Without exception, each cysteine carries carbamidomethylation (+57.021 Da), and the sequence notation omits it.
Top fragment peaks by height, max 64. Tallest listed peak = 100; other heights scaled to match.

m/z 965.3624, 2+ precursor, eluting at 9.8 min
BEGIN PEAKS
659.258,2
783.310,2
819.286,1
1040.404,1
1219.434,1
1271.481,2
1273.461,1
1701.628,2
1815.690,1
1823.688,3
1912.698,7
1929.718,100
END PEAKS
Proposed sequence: NNGNCVCAQEATCSCGK (very likely)
Modifications: only the fixed ones; Elemental formula: C70H116N26O30S4; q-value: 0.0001; Taxon: Periconia digitata; Stretches of unproven order: G3-V6, Q9-E10, A11-K17
Identified fragments: y7 (783.310) | y9 (1040.404) | y11 (1271.481) | y15 (1701.628) | y16 (1815.690) | b6 (659.258) | b7 (819.286) | prec (1929.718)

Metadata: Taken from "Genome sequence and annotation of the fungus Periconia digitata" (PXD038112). Sample from Periconia digitata. Recorded for this sample: strain: Y3 (CNCM I-4278); material: mycelium. Protease: trypsin. Instrument: timsTOF Pro.